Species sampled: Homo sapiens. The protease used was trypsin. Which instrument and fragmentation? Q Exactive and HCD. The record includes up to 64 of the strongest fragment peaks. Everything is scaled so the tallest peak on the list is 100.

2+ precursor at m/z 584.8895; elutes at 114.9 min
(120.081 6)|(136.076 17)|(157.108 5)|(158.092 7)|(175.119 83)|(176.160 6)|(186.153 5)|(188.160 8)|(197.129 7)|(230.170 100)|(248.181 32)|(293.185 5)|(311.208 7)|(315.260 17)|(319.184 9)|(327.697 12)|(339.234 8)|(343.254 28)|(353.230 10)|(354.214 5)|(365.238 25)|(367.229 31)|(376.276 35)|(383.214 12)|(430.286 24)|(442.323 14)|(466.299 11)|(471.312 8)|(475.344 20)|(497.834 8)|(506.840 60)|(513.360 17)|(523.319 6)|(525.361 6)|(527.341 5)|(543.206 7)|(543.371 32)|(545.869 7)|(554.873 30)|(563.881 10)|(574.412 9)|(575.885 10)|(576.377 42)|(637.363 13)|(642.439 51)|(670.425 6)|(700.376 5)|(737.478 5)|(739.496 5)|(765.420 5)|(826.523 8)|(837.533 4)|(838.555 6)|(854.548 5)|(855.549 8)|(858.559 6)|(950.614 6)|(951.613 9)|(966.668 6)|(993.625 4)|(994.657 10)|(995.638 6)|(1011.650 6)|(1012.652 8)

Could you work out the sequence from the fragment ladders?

A neutral mass of 1167.764 Da follows from the precursor at m/z 584.8895 with charge 2+.

Stepping through the y ions from the C-terminus, beginning from water plus a proton (19.018):
y1 175.119: +156.101 = R
y(n) 527.341: +352.222 = an open gap
y(n) 826.523: +299.182 = a gap, perhaps L/I + W
From the last y ion up to MH+: 342.25 = L/I with the terminal +229.16

Series: b; read from: N-terminus; start: a proton (1.007):
b1 343.254: +342.247 = L/I with the terminal +229.16
b2 430.286: +87.032 = S
b3 543.371: +113.085 = L/I
b4 642.439: +99.068 = V
b5 739.496: +97.057 = P
b6 838.555: +99.059 = V
b7 994.657: +156.102 = R
What is left from the last b ion to MH+ less water: 156.10 = R

The peptide in the match is (+229.16)-LSIVPVRR, at 1167.765 Da by calculation. Note that the steps do not separate L from I.

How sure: almost certain, 98%
Peak labels:
y_1-H2O: 157.108
y_1-NH3: 158.092
y_1: 175.119
intact tag: 230.170
a_1: 315.260
b_1: 343.254
int. PVR: 353.230
b_2: 430.286
b_7++: 497.834
b_3-H2O: 525.361
y_4: 527.341
b_3: 543.371
parent-H2O++: 575.885
parent-NH3++: 576.377
b_4: 642.439
b_5: 739.496
y_7: 826.523
b_6: 838.555
a_7: 966.668
b_7: 994.657